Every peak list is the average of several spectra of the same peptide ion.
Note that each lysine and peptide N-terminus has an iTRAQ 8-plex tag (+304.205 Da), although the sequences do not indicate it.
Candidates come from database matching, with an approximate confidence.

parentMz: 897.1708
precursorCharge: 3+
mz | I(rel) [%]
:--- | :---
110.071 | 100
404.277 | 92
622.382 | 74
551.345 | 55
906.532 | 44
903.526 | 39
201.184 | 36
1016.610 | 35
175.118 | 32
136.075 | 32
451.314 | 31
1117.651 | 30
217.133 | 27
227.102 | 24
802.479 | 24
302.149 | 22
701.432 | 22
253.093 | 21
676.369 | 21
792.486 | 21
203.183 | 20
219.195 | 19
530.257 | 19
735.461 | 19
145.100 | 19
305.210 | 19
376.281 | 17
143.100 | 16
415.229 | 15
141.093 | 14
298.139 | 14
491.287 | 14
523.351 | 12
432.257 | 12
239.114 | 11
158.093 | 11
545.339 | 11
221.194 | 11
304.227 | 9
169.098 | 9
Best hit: VFAIGNPFGLDHTLTTGVISGLR, 99%
Modified residues: only the fixed ones
Formula: C116[13C]7H197N32[15N]O34
Calculated monoisotopic mass: 2688.4906 Da
Protein: Protease Do-like 1, chloroplastic (DEGP1, O22609)
Location: 233-255
Peaks accounted for: 175.118 = y1; 432.257 = y4; 545.339 = y5; 701.432 = y7; 802.479 = y8; 903.526 = y9; 1016.610 = y10; 1117.651 = y11; 404.277 = b1; 551.345 = b2; 622.382 = b3; 735.461 = b4; 792.486 = b5; 906.532 = b6; 158.093 = y1-NH3; 415.229 = y4-NH3; 676.369 = y13-H2O^2; 376.281 = a1; 523.351 = a2; 239.114 = internal HT; 253.093 = internal DH; 302.149 = internal PFG; 530.257 = internal PFGLD; 110.071 = imm H; 305.210 = intact tag

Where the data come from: The sample under study is from Arabidopsis thaliana. Fragmentation method: HCD.